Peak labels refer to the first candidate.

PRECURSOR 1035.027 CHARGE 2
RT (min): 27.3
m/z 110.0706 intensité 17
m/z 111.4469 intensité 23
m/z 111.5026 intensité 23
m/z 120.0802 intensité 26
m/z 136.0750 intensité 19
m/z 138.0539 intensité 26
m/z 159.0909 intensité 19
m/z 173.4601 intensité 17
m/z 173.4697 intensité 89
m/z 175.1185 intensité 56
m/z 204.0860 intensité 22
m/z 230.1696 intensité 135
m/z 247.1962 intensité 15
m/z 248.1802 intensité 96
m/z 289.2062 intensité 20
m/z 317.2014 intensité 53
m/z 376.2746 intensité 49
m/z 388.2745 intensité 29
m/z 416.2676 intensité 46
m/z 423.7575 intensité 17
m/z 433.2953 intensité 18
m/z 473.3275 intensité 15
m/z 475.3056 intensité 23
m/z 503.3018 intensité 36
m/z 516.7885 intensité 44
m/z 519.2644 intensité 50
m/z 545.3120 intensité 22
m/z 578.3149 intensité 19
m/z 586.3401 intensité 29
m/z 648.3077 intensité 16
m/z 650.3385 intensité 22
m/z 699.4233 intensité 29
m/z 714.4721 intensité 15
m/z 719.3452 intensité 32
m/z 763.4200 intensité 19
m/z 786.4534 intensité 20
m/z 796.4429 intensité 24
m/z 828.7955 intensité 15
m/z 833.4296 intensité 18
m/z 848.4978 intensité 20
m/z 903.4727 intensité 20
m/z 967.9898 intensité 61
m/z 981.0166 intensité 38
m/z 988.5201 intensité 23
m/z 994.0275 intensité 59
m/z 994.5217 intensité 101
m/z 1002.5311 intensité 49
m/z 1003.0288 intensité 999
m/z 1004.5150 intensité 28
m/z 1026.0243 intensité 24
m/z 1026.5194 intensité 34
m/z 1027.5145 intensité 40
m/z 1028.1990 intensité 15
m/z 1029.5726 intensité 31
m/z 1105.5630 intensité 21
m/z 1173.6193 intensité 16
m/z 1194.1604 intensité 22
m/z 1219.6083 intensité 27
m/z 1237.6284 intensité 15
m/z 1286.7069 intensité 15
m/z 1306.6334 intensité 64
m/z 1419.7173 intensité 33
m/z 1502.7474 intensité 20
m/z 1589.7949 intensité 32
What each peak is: 175.1185 -> y(1)+ +R, 519.2644 -> y(4)+ +AWS, 648.3077 -> y(5)+ +E, 719.3452 -> y(6)+ +A, 903.4727 -> y(8)+ +AI, 1004.5150 -> y(9)+ +T, 1105.5630 -> y(10)+ +T, 1219.6083 -> y(11)+ +N, 1306.6334 -> y(12)+ +S, 1419.7173 -> y(13)+ +L, 317.2014 -> b(1)+ +[TMT6plex]-S, 416.2676 -> b(2)+ +V, 503.3018 -> b(3)+ +S, 650.3385 -> b(4)+ +M[Oxidation], 763.4200 -> b(5)+ +L, 1237.6284 -> b(10)+, 1502.7474 -> y(14)-CH4SO+, 1589.7949 -> y(15)-CH4SO+, 586.3401 -> b(4)-CH4SO+, 699.4233 -> b(5)-CH4SO+, 786.4534 -> b(6)-CH4SO+, 1286.7069 -> b(11)-CH4SO+, 289.2062 -> a(1)+, 388.2745 -> a(2)+, 475.3056 -> a(3)+, 1003.0288 -> precursor-CH4SO++, 1026.0243 -> precursor-H2O++, 1026.5194 -> precursor-NH3++, 159.0909 -> imm W, 230.1696 -> whole tag
Matches:
- [TMT6plex]-SVSM[Oxidation]LSNTTAIAEAWSR, 99%
Theoretical neutral mass: 2068.0462 Da
Explained intensity: 64%
Cleavages seen: 14 of 16
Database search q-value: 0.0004
Protein match: Tubulin alpha chain (CTHT_0073290, G0SHT4)
Location: 380-396
Measured neutral mass: 2068.039 Da
Residues the ladder does not order: A14-S16

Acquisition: Sample: Thermochaetoides thermophila. Sample details: strain: CGMCC 3.17990; material: mycelium; medium: CCM medium; time: 3 days growth; temperature: 30, 50 and 55 °C mixed in one TMT set; fraction: 2. The protease here was trypsin. Setup: Q Exactive Plus, HCD.